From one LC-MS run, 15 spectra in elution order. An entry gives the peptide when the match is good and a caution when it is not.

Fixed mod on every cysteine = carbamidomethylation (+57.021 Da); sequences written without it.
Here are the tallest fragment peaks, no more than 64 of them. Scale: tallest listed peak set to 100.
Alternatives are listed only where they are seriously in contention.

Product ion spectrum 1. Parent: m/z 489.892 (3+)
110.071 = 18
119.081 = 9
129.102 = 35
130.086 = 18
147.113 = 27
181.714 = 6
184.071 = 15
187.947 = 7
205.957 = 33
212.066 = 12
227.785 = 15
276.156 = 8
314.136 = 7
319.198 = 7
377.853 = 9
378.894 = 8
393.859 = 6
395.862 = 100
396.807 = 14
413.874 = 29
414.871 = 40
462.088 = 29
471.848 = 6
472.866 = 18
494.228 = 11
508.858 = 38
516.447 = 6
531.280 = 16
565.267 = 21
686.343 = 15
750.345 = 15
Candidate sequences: no peptide assigned
Observed mass: 1466.654 Da

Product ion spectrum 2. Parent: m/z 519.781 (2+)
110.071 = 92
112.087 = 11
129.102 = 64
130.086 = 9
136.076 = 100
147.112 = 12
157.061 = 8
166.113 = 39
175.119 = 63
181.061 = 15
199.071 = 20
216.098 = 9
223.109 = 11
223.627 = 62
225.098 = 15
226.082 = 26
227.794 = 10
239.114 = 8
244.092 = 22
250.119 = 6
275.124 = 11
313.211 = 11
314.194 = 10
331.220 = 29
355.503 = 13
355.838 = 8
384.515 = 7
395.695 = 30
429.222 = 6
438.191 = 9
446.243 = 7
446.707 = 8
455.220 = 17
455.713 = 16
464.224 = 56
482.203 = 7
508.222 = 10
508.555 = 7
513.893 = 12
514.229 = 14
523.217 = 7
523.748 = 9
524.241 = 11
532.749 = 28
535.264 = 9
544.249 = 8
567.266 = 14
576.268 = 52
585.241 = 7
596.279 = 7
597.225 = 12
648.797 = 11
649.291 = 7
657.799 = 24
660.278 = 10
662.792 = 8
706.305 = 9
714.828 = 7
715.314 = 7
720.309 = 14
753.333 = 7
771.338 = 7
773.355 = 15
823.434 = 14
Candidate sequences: unknown
Observed mass: 1037.547 Da

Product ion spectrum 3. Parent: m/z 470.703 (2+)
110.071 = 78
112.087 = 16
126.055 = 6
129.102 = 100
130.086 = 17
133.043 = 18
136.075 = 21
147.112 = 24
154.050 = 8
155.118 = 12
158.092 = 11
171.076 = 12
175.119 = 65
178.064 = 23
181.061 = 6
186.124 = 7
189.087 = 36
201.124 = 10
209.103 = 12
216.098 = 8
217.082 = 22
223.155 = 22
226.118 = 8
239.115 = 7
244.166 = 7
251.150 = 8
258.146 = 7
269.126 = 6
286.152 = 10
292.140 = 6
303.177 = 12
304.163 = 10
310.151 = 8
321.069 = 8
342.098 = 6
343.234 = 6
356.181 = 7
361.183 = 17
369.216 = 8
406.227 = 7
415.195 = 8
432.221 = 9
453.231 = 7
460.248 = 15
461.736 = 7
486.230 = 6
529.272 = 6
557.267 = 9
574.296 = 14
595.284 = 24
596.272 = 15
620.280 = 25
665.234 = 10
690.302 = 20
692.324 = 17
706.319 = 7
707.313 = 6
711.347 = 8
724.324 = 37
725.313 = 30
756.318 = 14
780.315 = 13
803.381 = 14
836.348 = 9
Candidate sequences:
1. SAGEYEER (prob. 65%)
2. anything else (prob. 35%)
Observed mass: 939.391 Da
Marked peaks: immonium R-NH3 112.087; immonium Y 136.075; y(1)-NH3 158.092; y(1) 175.119; b(3) 216.098; y(2)-H2O 286.152; y(2) 304.163; y(3)-H2O 415.195; y(4) 596.272; y(5)-H2O 707.313; y(5) 725.313; y(7)-NH3 836.348

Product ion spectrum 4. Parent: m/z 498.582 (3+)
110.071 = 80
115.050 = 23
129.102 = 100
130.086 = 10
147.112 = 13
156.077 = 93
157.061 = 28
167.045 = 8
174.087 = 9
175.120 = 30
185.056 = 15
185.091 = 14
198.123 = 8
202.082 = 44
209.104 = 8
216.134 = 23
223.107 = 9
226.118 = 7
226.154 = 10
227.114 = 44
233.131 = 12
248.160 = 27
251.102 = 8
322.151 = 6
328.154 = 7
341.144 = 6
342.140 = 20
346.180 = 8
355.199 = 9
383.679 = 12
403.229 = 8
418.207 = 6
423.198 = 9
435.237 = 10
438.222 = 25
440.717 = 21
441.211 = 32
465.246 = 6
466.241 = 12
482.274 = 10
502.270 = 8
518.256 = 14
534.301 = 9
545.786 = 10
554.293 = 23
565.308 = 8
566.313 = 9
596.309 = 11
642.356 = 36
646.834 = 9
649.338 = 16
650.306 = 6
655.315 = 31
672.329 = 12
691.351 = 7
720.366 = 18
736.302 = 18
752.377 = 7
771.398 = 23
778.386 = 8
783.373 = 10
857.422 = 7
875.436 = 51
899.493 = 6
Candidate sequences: unknown
Observed mass: 1492.724 Da

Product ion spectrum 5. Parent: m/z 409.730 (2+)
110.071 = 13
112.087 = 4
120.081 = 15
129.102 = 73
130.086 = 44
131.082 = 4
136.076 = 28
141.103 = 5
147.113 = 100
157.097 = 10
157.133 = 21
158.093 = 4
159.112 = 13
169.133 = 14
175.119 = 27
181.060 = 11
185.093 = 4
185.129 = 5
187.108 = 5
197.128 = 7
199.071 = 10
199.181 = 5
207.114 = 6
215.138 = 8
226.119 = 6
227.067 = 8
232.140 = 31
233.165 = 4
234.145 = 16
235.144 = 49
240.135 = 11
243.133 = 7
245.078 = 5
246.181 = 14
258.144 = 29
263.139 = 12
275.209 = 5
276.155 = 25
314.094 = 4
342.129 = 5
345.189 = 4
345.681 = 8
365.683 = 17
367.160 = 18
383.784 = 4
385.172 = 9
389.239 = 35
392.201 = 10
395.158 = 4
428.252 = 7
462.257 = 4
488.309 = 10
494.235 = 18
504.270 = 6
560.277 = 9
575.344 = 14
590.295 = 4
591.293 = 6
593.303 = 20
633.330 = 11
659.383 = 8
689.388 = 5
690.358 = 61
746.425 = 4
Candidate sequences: no reliable match
Observed mass: 817.445 Da

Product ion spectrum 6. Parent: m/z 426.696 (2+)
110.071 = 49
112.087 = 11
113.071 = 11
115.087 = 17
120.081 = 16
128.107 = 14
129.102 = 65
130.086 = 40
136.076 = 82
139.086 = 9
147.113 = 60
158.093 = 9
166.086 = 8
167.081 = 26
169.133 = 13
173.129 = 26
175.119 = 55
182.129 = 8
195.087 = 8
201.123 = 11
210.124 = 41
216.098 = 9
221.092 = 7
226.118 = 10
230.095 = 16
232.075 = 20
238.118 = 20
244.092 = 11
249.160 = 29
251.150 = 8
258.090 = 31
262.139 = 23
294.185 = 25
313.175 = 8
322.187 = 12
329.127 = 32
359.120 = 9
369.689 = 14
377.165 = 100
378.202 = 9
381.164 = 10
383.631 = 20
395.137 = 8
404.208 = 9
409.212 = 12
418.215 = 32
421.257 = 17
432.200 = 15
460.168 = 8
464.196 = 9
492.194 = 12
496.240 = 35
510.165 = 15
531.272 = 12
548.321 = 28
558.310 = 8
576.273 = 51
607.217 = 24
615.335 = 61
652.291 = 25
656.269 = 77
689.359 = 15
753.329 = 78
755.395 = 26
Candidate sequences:
1. VPCAYDK (prob. 80%)
2. anything else (prob. 20%)
Observed mass: 851.377 Da
Marked peaks: y(1)-H2O 129.102; y(1)-NH3 130.086; immonium Y 136.076; y(1) 147.113; a(2) 169.133; y(2) 262.139; internal-PCA 329.127; y(6)++ 377.165; internal-CAY 395.137; internal-PCAY 492.194; y(4) 496.240; internal-CAYD 510.165; internal-PCAYD 607.217; y(5) 656.269; y(6) 753.329

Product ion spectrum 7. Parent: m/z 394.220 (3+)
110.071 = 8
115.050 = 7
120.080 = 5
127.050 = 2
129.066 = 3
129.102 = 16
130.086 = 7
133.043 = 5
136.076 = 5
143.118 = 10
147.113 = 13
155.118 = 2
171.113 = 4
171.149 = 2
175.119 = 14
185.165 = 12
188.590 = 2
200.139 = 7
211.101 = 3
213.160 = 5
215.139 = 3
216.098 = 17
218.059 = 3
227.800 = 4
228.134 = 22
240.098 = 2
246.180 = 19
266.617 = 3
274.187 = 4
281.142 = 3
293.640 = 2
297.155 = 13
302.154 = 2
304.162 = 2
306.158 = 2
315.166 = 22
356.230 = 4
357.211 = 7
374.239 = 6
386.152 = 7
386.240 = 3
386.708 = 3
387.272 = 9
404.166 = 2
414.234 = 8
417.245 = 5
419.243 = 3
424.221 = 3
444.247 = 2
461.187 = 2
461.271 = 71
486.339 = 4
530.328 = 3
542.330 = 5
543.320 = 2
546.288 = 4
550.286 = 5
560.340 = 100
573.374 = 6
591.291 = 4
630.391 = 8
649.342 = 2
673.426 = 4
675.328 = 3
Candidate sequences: none found
Observed mass: 1179.638 Da

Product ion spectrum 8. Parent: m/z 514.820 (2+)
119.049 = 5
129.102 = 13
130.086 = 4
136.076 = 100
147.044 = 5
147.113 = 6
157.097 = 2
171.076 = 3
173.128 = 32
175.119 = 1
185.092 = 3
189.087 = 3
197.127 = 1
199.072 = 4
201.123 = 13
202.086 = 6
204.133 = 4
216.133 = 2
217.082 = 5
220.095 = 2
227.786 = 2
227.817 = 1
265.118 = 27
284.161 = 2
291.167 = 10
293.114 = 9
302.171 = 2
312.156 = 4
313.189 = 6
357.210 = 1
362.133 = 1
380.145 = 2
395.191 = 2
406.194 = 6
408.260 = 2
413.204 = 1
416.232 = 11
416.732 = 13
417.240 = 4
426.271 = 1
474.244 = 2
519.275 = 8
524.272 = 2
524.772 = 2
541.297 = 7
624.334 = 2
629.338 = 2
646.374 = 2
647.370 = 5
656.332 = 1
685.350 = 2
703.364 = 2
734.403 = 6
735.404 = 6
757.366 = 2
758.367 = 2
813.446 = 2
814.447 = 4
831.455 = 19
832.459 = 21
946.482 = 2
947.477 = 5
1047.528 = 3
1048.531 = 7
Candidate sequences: unknown
Observed mass: 1027.625 Da
Several fragments fit a peptide of similar m/z: YESLTDPSKLDSGK, charge 3, m/z 513.92; its peaks: y(1) 147.113; y(2) 204.133; y(3) 291.167; b(2) 293.114; b(3) 380.145; y(4) 406.194; y(5) 519.275; y(6) 647.370; y(7) 734.403; y(8) 831.455; y(9) 946.482; y(10) 1047.528

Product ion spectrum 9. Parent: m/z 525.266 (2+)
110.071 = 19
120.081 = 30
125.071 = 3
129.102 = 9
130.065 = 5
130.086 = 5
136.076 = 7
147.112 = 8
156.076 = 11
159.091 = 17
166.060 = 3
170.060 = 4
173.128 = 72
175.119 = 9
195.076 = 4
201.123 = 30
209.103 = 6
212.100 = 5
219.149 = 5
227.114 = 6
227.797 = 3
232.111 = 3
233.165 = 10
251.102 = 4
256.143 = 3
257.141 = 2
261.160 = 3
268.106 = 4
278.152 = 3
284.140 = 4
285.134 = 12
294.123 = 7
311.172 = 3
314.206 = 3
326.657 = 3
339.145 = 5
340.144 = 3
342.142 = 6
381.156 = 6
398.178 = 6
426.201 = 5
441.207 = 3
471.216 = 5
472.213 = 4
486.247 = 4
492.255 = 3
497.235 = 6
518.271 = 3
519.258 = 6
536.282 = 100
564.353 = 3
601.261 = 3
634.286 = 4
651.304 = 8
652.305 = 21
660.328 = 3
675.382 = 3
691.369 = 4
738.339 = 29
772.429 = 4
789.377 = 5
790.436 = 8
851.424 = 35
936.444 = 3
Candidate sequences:
1. LFEAVEEGR (prob. 40%)
2. IFEINEER (prob. 15%)
3. anything else (prob. 45%)
Observed mass: 1048.517 Da
Marked peaks, assuming the first: immonium F 120.081; y(1) 175.119; a(2) 233.165; b(2) 261.160; y(4)-H2O 472.213; y(6) 660.328; y(7) 789.377; y(8) 936.444

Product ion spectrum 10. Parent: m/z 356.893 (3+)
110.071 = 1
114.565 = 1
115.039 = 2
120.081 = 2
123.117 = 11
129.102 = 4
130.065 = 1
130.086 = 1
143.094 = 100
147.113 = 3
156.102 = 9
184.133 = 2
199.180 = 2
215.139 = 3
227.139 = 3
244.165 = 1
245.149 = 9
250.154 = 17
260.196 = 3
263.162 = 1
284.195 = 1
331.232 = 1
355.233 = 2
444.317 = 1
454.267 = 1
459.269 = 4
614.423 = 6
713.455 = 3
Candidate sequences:
1. LLEPLKDLK (prob. 70%)
2. anything else (prob. 30%)
Observed mass: 1067.657 Da
Marked peaks: y(1)-H2O 129.102; y(1)-NH3 130.086; y(1) 147.113; a(2) 199.180; y(2) 260.196; y(6) 713.455

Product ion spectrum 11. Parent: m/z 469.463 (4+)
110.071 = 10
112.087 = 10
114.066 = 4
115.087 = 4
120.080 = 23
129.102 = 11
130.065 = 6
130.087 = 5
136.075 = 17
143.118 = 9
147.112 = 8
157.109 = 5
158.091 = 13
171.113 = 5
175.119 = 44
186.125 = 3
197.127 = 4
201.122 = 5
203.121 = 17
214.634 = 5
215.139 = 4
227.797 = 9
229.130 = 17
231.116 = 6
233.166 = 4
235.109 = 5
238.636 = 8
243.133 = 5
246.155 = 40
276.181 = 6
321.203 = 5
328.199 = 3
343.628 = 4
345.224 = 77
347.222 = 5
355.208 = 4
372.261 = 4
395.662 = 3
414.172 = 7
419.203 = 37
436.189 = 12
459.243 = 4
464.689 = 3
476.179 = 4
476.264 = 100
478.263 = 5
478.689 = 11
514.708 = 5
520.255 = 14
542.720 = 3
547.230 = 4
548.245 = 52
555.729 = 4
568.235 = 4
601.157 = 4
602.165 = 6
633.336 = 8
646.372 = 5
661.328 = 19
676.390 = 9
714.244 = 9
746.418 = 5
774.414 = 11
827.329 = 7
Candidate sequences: unknown
Observed mass: 1873.823 Da

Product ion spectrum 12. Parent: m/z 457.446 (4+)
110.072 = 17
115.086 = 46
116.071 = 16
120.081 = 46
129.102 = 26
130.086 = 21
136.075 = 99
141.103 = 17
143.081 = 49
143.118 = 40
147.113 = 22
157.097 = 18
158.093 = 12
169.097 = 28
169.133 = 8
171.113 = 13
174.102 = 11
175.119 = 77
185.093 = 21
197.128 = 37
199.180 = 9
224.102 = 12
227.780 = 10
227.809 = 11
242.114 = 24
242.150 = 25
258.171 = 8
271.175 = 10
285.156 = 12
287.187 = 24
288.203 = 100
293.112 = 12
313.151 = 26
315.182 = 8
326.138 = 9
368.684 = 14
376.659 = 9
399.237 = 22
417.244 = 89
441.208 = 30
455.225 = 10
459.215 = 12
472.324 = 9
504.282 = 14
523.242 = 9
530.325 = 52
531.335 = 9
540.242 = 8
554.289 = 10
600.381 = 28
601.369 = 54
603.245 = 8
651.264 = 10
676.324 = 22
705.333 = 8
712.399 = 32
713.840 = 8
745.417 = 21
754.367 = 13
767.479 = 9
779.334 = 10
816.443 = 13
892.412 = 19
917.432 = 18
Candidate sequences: not identified
Observed mass: 1825.755 Da

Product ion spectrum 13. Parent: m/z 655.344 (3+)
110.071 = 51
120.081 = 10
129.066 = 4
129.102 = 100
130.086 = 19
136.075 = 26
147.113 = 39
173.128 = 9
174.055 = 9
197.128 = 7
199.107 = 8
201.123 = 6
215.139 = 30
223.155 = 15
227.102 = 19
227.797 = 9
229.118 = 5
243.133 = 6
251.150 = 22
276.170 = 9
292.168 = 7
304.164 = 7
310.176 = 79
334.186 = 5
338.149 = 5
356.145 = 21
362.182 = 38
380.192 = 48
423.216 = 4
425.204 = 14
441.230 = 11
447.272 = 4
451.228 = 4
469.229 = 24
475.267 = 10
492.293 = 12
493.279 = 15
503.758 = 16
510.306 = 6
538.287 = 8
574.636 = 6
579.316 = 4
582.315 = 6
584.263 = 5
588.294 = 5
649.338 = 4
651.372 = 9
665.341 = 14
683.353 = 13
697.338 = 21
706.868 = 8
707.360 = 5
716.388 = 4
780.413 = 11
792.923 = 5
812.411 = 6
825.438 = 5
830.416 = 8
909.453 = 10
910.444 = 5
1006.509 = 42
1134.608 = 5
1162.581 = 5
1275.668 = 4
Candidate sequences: unassigned
Observed mass: 1963.010 Da

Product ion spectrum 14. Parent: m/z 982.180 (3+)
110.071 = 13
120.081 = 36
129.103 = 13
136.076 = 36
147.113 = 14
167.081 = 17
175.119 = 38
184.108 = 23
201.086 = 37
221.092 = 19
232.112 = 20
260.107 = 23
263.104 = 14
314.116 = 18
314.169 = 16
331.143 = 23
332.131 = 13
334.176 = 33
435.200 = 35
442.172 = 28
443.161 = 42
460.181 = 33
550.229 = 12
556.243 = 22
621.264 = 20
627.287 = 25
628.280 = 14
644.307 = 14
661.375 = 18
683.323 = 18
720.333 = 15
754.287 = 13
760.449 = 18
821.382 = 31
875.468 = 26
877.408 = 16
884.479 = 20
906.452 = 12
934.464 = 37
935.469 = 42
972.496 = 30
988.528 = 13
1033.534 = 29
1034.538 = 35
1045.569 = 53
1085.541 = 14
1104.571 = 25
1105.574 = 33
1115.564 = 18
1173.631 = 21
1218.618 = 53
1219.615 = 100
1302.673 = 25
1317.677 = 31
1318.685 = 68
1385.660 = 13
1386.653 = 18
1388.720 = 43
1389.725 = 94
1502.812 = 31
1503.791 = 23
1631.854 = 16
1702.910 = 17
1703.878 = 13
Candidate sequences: none found
Observed mass: 2943.518 Da
Several fragments fit a peptide of similar m/z: QMAEIAVNAVLTVADMER, charge 2, m/z 980.99; its peaks: y(1) 175.119; b(2) 260.107; b(3) 331.143; y(3) 435.200; y(4) 550.229; y(5) 621.264; b(6) 644.307; y(6) 720.333; y(7) 821.382; y(8) 934.464; y(9) 1033.534; y(10) 1104.571; y(11) 1218.618; y(12) 1317.677; y(13) 1388.720

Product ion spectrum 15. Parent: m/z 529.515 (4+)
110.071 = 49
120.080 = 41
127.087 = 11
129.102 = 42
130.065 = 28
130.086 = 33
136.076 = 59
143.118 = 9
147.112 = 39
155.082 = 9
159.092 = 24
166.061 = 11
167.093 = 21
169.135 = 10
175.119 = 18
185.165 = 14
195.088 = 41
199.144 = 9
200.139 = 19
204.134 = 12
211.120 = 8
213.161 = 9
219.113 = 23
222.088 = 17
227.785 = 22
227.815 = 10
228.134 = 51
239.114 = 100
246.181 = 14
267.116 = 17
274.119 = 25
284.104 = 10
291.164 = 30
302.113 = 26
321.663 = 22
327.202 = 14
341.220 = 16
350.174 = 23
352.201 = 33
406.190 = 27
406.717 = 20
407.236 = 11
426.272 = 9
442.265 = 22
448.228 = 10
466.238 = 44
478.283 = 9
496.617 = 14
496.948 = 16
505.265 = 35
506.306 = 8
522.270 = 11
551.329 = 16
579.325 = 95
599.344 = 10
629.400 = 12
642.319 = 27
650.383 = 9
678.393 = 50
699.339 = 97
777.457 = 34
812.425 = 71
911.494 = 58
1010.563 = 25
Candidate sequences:
1. RDIAADGLCHLHDPNSPVK (prob. 85%)
2. anything else (prob. 15%)
Formula: C89H143N29O29S | Share of listed intensity explained: 26% | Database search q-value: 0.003 | Observed mass: 2114.031 Da | Order not fixed by the main ion series: R1-D6, C9-P17
Marked peaks: immonium H 110.071; y(1)-H2O 129.102; y(1)-NH3 130.086; y(1) 147.112; y(2) 246.181; b(6)++ 321.663; b(7)++ 350.174; b(8)++ 406.717; b(6) 642.319; b(7) 699.339; b(8) 812.425

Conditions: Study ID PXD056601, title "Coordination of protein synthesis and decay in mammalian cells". The specimen is from Mus musculus. Protease: trypsin. Note that the data were acquired on Orbitrap Exploris 480 with HCD fragmentation.